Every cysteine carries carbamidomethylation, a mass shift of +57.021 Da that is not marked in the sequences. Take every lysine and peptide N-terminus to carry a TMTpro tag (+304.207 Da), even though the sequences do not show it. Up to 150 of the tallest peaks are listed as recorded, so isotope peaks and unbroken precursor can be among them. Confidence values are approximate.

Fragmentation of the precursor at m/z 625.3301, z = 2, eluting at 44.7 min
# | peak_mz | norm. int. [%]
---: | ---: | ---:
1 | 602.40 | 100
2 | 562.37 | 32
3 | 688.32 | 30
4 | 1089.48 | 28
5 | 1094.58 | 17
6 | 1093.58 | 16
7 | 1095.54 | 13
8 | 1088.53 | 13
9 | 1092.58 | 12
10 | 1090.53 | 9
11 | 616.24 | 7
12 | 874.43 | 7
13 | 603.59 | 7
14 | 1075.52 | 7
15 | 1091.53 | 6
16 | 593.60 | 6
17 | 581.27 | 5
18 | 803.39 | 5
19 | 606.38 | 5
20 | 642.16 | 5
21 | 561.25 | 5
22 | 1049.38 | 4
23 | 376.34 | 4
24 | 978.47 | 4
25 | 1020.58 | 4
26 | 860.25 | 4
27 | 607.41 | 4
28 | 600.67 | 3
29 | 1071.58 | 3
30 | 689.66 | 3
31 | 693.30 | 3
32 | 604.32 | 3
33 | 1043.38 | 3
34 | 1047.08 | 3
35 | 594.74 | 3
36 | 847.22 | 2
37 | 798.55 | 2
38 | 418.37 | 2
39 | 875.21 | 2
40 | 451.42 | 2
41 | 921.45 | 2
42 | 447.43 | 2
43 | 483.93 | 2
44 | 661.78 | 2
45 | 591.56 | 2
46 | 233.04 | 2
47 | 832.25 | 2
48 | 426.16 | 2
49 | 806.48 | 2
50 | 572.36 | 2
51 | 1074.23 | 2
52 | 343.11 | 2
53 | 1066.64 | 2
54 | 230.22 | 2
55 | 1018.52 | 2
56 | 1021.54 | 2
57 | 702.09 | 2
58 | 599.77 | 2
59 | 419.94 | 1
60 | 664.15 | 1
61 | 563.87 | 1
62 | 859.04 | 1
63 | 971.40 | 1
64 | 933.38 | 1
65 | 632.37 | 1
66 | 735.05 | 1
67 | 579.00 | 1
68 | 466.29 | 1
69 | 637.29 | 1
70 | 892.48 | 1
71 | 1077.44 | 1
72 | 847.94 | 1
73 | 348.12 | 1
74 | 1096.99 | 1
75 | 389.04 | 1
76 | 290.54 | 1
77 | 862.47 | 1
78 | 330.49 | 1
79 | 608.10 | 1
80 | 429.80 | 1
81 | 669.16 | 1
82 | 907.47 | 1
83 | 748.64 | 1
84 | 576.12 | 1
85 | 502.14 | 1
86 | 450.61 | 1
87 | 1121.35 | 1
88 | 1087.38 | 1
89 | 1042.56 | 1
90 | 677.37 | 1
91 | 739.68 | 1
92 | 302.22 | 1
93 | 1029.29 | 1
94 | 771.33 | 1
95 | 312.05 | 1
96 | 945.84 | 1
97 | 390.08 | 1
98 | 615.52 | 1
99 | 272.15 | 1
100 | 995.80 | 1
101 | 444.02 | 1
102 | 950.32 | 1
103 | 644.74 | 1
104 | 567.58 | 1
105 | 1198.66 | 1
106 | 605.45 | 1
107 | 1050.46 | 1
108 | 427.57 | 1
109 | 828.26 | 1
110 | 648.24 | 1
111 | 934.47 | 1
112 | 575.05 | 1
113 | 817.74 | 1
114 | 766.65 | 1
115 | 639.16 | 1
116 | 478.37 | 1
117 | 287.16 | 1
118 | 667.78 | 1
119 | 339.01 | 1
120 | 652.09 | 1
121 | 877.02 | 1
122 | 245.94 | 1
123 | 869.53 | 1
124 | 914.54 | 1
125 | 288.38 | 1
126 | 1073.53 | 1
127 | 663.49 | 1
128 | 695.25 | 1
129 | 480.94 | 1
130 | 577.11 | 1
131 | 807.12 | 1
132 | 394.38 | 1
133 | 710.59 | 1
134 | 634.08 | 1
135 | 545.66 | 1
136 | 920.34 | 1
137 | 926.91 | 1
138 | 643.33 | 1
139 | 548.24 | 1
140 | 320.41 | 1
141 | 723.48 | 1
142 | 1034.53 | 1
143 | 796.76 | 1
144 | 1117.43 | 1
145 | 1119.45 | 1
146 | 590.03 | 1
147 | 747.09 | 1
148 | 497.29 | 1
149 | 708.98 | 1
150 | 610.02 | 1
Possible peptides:
#1 AADMLS[+27.9949]GPR - 90%
PTMs: formylation on S6 | Chemical formula: C46[13C]7H89N13[15N]2O17S | Matched intensity: 19% | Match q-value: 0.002 | Protein's organism: Mus musculus | Measured neutral mass: 1248.646 Da
Peaks accounted for: b3 = 562.37, y6 = 688.32, y8 = 874.43, b8 = 1075.52, y7 = 803.39, b1 = 376.34, b7 = 978.47, b4 = 693.30, b6 = 921.45, b2 = 447.43

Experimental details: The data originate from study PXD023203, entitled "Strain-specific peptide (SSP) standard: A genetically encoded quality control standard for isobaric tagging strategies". The analysed material came from Mus musculus. Sample conditions: material: liver; mixed channels: liver from 8 mouse strains (129S1/SvImJ, A/J, C57BL/6J, CAST/EiJ, NOD/ShiLtJ, NZO/HlLtJ, PWK/PhJ, WSB/EiJ). Proteolysis: trypsin. Tandem mass spectra were obtained on Orbitrap Eclipse by means of CID fragmentation. Fragment masses are of low resolution, good to about 0.5 m/z.